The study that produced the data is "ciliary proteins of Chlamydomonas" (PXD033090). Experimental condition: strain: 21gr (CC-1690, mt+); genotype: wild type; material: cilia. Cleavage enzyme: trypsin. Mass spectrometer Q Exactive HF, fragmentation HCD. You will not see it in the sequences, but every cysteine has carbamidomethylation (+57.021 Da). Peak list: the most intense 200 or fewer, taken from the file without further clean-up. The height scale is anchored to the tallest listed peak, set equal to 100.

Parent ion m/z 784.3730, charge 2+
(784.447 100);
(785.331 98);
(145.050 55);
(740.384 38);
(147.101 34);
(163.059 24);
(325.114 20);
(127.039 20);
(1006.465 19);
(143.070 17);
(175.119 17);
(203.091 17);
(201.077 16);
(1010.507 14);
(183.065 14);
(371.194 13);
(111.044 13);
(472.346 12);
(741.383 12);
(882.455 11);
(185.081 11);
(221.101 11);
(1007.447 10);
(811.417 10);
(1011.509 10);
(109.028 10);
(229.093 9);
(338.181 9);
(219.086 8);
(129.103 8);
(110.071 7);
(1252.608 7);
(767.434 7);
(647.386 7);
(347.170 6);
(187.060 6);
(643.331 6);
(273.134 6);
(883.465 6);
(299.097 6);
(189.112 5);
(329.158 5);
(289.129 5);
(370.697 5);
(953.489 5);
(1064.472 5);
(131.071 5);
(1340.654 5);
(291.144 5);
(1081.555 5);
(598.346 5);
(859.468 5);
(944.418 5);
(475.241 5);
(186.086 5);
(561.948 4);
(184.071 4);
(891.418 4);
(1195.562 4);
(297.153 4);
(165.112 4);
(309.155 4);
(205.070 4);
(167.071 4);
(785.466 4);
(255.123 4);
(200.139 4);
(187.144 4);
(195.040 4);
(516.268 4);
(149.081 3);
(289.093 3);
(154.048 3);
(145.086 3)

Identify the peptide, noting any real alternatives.
NNSGGGAGAAAPPAHYR
Estimated probability: 0.99
Other candidates: none

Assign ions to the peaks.
740.384 = y6; 175.119 = y1; 1010.507 = y10; 741.383 = y6 isotope; 882.455 = y8; 811.417 = y7; 1011.509 = y10 isotope; 229.093 = b2; 338.181 = y2; 110.071 = Imm-H; 1252.608 = y14; 643.331 = y5; 883.465 = y8 isotope; 299.097 = b3-NH3; 953.489 = y9; 1081.555 = y11; 475.241 = y3; 186.086 = int GGA

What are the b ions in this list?
b2.